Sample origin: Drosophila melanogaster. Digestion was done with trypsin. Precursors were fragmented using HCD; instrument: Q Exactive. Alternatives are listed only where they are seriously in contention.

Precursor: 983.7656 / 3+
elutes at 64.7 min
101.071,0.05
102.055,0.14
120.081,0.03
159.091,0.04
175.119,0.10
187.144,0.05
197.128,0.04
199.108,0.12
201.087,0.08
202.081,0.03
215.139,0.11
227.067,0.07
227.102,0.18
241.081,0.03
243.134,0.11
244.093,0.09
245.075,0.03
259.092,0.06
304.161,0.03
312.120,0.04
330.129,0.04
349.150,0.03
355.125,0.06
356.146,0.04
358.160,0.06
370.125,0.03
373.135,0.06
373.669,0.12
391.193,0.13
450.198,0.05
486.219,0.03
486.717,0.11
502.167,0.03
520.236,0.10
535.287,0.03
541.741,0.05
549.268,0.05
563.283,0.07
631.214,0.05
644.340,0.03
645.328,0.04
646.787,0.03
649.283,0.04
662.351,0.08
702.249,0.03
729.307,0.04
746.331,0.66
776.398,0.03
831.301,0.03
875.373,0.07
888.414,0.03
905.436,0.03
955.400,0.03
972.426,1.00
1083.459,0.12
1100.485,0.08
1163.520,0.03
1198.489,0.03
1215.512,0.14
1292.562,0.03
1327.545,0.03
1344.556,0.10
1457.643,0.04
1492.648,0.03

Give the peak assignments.
mz,ion
175.119,y1
304.161,y2
391.193,y3
520.236,y4
649.283,y5
746.331,y6
373.669,y6^2
875.373,y7
972.426,y8
486.717,y8^2
1100.485,y9
1215.512,y10
1344.556,y11
1457.643,y12
215.139,b2
563.283,b5
662.351,b6
776.398,b7
905.436,b8
1163.520,b10
1292.562,b11
1492.648,b13
729.307,y6-NH3
955.400,y8-NH3
1083.459,y9-NH3
541.741,y9-H2O^2
1198.489,y10-NH3
197.128,b2-H2O
644.340,b6-H2O
645.328,b6-NH3
888.414,b8-NH3
187.144,a2
535.287,a5
199.108,int PE-CO
201.087,int EA
202.081,int SN
227.067,int ED-H2O
227.102,int PE
241.081,int EE-H2O
243.134,int EL
244.093,int NE
245.075,int ED
259.092,int EE
312.120,int EEA-H2O
330.129,int EEA
349.150,int SNF
355.125,int NEE-H2O
356.146,int EPE
358.160,int LED
373.135,int NEE
450.198,int TSNF
486.219,int LEDQ
101.071,imm(Q)
102.055,imm(E)
120.081,imm(F)

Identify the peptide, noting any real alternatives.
{"ITSNFVNEEEEAELEDQPEPEESER": 0.99}

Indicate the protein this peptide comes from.
Probable RNA-binding protein CG14230 (CG14230, Q9VWD4), residues 292 to 316.

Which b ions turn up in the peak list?
b2, b5, b6, b7, b8, b10, b11 and b13.

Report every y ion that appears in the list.
y1, y2, y3, y4, y5, y6, y7, y8, y9, y10, y11 and y12.

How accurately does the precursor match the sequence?
Referenced to the computed m/z of 983.7634, the error is +2.3 ppm.